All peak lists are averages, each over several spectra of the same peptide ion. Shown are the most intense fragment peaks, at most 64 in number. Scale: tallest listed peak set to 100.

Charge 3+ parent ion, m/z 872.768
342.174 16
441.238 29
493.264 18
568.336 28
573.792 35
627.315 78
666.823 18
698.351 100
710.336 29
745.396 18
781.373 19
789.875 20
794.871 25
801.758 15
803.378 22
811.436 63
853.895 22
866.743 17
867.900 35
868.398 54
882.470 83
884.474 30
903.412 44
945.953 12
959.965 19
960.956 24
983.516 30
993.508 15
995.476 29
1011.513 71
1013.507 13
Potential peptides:
1) LAPEHPVPAAYADSWEALAWVVSH - probable
Modified residues: none | Chemical formula: C123H174N30O34 | Matched intensity: 76% | Backbone bonds with an ion: 11 of 23 | Order not shown by the fragments: L1-A10, A12-D13, V22-H24
Annotation: [(698.351, "y_6+"), (882.470, "y_8+"), (627.315, "y_5+"), (1011.513, "y_9+"), (811.436, "y_7+"), (868.398, "b_16++ isotope"), (903.412, "b_17++"), (573.792, "b_11++"), (867.900, "b_16++"), (983.516, "b_10+"), (710.336, "b_14++"), (441.238, "y_4+"), (995.476, "b_19++"), (803.378, "b_15++"), (959.965, "b_18++"), (666.823, "b_13++"), (866.743, "precursor-H2O+++"), (342.174, "y_3+"), (993.508, "y_9-H2O+")]

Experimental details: Species sampled: Zea mays. The peptide ions were fragmented by CID.